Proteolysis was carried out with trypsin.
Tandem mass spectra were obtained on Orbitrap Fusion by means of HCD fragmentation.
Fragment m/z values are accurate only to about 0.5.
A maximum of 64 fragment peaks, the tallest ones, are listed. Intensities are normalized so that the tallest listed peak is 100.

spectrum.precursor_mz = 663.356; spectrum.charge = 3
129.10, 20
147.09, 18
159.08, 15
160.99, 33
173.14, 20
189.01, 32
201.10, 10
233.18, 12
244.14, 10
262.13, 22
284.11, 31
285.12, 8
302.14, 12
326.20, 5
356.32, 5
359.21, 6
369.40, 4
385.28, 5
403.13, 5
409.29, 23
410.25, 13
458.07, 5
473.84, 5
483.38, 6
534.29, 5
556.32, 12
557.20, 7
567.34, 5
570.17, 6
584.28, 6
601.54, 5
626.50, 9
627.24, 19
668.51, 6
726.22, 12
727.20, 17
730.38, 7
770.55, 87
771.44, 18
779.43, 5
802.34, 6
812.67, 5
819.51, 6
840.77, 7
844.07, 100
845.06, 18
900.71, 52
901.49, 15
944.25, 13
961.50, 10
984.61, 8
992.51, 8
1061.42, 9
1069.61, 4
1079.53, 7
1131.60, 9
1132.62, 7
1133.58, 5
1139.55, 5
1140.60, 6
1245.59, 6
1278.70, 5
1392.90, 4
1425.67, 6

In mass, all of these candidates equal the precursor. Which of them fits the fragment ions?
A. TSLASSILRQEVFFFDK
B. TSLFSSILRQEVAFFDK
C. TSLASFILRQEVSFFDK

B fits best. b and y ions matched: 10 for A, 18 for B and 9 for C.

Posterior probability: 99%
Peaks accounted for: y1-H2O 129.10; y1 147.09; a2 160.99; b2 189.01; y2-H2O 244.14; y2 262.13; b3-H2O 284.11; b3 302.14; y3 409.29; y8-H2O²⁺ 483.38; y4 556.32; b10²⁺ 567.34; y9²⁺ 570.17; y5 627.24; y6 726.22; y12²⁺ 727.20; y13²⁺ 770.55; y14²⁺ 844.07; y15²⁺ 900.71; y16²⁺ 944.25; y9 1139.55; b11-NH3 1245.59